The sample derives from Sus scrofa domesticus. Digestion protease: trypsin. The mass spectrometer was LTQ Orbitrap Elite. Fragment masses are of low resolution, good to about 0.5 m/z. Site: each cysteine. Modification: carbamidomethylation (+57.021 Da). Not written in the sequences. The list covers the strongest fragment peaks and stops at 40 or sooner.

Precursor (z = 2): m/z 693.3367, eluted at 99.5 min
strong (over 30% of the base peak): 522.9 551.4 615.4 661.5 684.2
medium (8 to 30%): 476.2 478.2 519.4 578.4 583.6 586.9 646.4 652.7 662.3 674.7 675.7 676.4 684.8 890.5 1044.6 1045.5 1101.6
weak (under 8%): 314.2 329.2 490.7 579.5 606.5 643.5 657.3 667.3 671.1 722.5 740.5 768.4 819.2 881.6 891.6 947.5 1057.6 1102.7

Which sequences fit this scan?
GVGAGPGPM(ox)GLM(ox)GPR
Chance of being right: 98%
Next best: -

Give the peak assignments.
mz,ion
329.2,y3
476.2,y4
646.4,y6
890.5,y8
947.5,y9
1044.6,y10
522.9,y10 2+
1101.6,y11
551.4,y11 2+
586.9,y12 2+
615.4,y13 2+
740.5,b9
1057.6,b12
478.2,b7-H2O
722.5,b9-H2O
314.2,a5
684.2,p-H2O 2+
891.6,y8 M+1
1045.5,y10 M+1
1102.7,y11 M+1